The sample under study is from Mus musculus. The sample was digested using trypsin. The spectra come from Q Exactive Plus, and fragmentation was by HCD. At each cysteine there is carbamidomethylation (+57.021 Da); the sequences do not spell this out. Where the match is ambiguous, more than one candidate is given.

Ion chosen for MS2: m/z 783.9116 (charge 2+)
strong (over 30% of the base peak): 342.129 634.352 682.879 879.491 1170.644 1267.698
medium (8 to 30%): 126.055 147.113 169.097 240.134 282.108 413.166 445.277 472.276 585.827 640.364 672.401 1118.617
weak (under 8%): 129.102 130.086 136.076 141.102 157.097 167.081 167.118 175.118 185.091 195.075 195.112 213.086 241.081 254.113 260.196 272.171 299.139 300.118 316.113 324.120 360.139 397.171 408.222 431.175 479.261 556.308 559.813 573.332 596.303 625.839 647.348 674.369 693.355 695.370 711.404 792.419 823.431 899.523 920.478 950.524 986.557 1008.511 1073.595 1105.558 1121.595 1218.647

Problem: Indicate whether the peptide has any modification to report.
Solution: No modifications to list.

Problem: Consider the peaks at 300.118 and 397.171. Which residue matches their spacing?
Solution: The residue mass of proline (P) is 97.053, which matches the gap of 97.053.

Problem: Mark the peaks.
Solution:
y1	147.113
y2	260.196
y4	445.277
y5	573.332
y6	672.401
y8	899.523
y9	986.557
y10	1073.595
y11	1170.644
y11++	585.827
y12	1267.698
y12++	634.352
y13++	682.879
b3	300.118
b4	397.171
y1-H2O	129.102
y1-NH3	130.086
y5-NH3	556.308
y12-NH3++	625.839
y13-NH3++	674.369
b3-H2O	282.108
int SP-CO	157.097
int SP-H2O	167.081
int PP-CO	167.118
int SP	185.091
int PP	195.112
int PPSSNI	596.303

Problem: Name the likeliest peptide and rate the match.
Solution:
* DSPPPSSNIVQGQIK	0.99

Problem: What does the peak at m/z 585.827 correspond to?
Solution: The peak at m/z 585.827 belongs to y11++, i.e. the last 11 residues (PSSNIVQGQIK), charge 2+.

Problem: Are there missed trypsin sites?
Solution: Count: 0.